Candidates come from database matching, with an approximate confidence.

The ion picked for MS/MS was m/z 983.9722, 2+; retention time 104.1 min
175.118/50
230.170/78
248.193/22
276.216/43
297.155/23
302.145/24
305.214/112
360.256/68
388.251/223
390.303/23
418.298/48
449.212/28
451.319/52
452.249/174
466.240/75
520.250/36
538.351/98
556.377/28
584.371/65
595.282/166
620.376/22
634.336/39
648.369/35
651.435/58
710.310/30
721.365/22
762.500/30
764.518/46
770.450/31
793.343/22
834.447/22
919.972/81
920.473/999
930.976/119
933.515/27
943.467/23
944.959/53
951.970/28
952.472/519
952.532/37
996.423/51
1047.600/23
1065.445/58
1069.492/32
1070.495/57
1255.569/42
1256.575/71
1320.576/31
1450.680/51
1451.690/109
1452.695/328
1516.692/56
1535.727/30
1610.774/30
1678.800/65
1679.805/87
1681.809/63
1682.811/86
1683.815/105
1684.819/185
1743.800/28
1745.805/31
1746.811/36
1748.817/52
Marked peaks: 175.118 y1 +R, 466.240 y4 +FGS, 595.282 y5 +E, 710.310 y6 +D, 452.249 b1 +(tmtpro)-M(ox), 648.369 b3 +PV, 834.447 b4 +W, 302.145 y3-NH3, 449.212 y4-NH3, 793.343 y7-CH4SO, 1069.492 y9-CH4SO, 1255.569 y10-CH4SO, 1451.690 y12-CH4SO, 584.371 b3-CH4SO, 770.450 b4-CH4SO, 933.515 b5-CH4SO, 620.376 a3, 951.970 precursor-CH4SO 2+, 305.214 cleaved tag
Interpretation: (tmtpro)-M(ox)PVWYIM(ox)DEFGSR [90%]
PTMs: a TMTpro tag on the N-terminus, oxidation on M1 and oxidation on M7; Elemental formula: C83[13C]7H132N18[15N]2O25S2; Theoretical neutral mass: 1965.9289 Da; Error: +0.5 ppm; Explained intensity: 20%; Backbone bonds with an ion: 7 of 12; Protein match: Tubulin--tyrosine ligase-like protein 12 (TTLL12, Q14166); Organism: Homo sapiens; Order taken from the database: P2-V3, Y5-M7, F10-S12

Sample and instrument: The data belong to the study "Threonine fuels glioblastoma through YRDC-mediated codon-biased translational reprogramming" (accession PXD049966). Biological source: Homo sapiens. The study asks how threonine and the tRNA t6A-modifying enzyme YRDC support elevated translation in glioblastoma stem cells. Proteomes of patient-derived glioblastoma stem cells grown in control or threonine-altered medium were compared using multiplexed TMTpro labelling. The sample: strain: GSC456; material: glioblastoma stem cells; health: glioblastoma; fraction: 04. Proteins were proteolysed with trypsin. Fragmentation was carried out by HCD, with Orbitrap Fusion Lumos as the instrument.